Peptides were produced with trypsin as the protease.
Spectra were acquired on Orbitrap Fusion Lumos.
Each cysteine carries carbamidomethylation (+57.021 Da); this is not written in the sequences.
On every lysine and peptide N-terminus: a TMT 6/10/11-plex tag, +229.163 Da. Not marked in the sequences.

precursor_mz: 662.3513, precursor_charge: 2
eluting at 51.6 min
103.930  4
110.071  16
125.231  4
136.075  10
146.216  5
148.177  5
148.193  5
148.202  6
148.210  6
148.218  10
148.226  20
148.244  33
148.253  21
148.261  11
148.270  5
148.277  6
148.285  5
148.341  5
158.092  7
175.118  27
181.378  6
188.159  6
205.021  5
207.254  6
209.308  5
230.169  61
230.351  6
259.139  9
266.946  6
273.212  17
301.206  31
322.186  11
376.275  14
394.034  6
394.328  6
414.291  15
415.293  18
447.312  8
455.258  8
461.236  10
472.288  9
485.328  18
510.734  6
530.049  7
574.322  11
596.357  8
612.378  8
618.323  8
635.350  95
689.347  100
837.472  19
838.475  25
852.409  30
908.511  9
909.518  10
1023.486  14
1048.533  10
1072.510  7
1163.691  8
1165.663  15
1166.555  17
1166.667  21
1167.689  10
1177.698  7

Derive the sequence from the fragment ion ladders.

Neutral mass 1322.688 Da (precursor m/z 662.3513, 2+).

y series, reading in from the C-terminus, initial value water plus a proton (19.018):
y1 175.118: +156.100 = R
y? 472.288: +297.170 = an unread stretch
y? 635.350: +163.062 = Y
y? 1023.486: +388.136 = an unread stretch
Delta (MH+ - last y): 300.21 = A with the terminal +229.16

b ladder as read from the N-terminus, with a proton (1.007) as the base:
b1 301.206: +300.199 = A with the terminal +229.16
b2 461.236: +160.030 = C(+57.02)
b3 574.322: +113.086 = L/I
b4 689.347: +115.025 = D
b5 852.409: +163.062 = Y
b7 1048.533: +196.124 = a gap (could be P + V, in either order)
From the last b ion up to MH+ less water: 257.15 = a gap (could be R + T, in either order)

b 1048.533 plus y 175.118 differs from the neutral mass plus two protons by 101.05 = T

The steps fix ACLDY[196.124 Da]TR, where a mass stands for residues that they leave open. Any L could be I.

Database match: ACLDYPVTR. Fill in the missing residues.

PV accounts for the 196.124 gap (calc. 196.121).
The whole peptide comes to 1322.686 Da, against 1322.688 measured.

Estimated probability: 0.99
Assigned peaks: {"imm Y": 136.075, "y1-NH3": 158.092, "y1": 175.118, "cleaved tag": 230.169, "y2-NH3": 259.139, "a1": 273.212, "b1": 301.206, "y4-NH3": 455.258, "b2": 461.236, "y4": 472.288, "b3": 574.322, "y5-NH3": 618.323, "y5": 635.350, "b4": 689.347, "b5": 852.409, "y8": 1023.486, "b7": 1048.533}